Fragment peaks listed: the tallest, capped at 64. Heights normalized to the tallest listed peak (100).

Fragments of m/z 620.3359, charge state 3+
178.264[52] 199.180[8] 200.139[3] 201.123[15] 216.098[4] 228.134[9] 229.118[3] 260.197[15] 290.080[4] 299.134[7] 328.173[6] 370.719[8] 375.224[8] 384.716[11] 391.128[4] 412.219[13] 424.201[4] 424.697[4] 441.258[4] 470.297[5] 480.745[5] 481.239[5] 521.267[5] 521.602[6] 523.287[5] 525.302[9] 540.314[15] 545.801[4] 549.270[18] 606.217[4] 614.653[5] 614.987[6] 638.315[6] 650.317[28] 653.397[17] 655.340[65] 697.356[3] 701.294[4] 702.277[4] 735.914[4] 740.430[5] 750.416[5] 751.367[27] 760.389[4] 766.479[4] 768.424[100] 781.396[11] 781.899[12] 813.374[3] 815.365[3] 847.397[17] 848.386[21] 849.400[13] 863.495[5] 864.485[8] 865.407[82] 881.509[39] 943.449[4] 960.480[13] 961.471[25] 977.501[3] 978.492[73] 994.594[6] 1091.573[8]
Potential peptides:
1. DLKPSNLLINTTC(pam)DLK	60%
2. DLKPSNLLLNTTC(pam)DLK	30%
Leucine and isoleucine cannot be told apart here.
Neutral mass: 1857.986 Da
Annotation under the best match: 260.197 [y2]; 375.224 [y3]; 549.270 [y4]; 650.317 [y5]; 751.367 [y6]; 865.407 [y7]; 978.492 [y8]; 1091.573 [y9]; 229.118 [b2]; 655.340 [b6]; 328.173 [b6 2+]; 768.424 [b7]; 384.716 [b7 2+]; 881.509 [b8]; 441.258 [b8 2+]; 994.594 [b9]; 847.397 [y7-H2O]; 848.386 [y7-NH3]; 424.201 [y7-H2O 2+]; 424.697 [y7-NH3 2+]; 960.480 [y8-H2O]; 961.471 [y8-NH3]; 480.745 [y8-H2O 2+]; 481.239 [y8-NH3 2+]; 523.287 [b5-H2O]; 638.315 [b6-NH3]; 750.416 [b7-H2O]; 863.495 [b8-H2O]; 864.485 [b8-NH3]; 201.123 [a2]; 740.430 [a7]; 200.139 [internal-NL-CO]; 216.098 [internal-NT]; 228.134 [internal-NL]; 290.080 [internal-C(pam)D]; 299.134 [internal-PSN]; 391.128 [internal-TC(pam)D]; 412.219 [internal-PSNL]; 525.302 [internal-PSNLL]

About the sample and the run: Sample conditions: organism: Papio (baboon). Enzyme used for proteolysis: trypsin. The instrument in this experiment was Orbitrap Fusion Lumos; ions were fragmented by HCD.